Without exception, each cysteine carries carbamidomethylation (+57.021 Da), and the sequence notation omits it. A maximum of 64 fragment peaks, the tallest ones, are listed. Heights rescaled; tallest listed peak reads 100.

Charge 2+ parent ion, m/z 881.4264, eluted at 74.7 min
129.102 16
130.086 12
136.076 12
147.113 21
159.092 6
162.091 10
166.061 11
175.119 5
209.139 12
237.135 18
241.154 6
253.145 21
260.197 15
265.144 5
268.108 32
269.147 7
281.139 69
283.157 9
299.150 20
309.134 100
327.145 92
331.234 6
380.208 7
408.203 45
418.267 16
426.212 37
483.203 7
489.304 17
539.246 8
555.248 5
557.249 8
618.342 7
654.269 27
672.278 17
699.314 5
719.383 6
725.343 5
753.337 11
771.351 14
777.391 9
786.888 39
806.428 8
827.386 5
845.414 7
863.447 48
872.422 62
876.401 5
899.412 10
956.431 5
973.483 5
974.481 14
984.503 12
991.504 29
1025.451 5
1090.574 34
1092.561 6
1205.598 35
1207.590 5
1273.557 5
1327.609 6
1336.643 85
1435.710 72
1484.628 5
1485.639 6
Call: [+42.0106]-FHVMDVQGSTEASAIK
Confidence: 0.80
Peak identities:
147.113	y1 +K
260.197	y2 +I
331.234	y3 +A
418.267	y4 +S
489.304	y5 +A
618.342	y6 +E
806.428	y8 +ST
863.447	y9 +G
991.504	y10 +Q
1090.574	y11 +V
1205.598	y12 +D
1336.643	y13 +M
1435.710	y14 +V
786.888	y15++ +H
327.145	b2 +[+42.0106]-FH
426.212	b3 +V
557.249	b4 +M
672.278	b5 +D
771.351	b6 +V
899.412	b7 +Q
956.431	b8 +G
1273.557	b11 +STE
129.102	y1-H2O
130.086	y1-NH3
974.481	y10-NH3
309.134	b2-H2O
408.203	b3-H2O
539.246	b4-H2O
654.269	b5-H2O
753.337	b6-H2O
1025.451	b9-H2O
1485.639	b14-NH3
162.091	a1
299.150	a2
872.422	prec-H2O++
209.139	HV-CO internal
237.135	HV internal
483.203	HVMD internal

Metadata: The sample was obtained from Mus musculus. Experimental condition: strain: C57BL/6; material: jejunum enterocytes. The proteins were cleaved with trypsin. MS2 fragmentation method: HCD.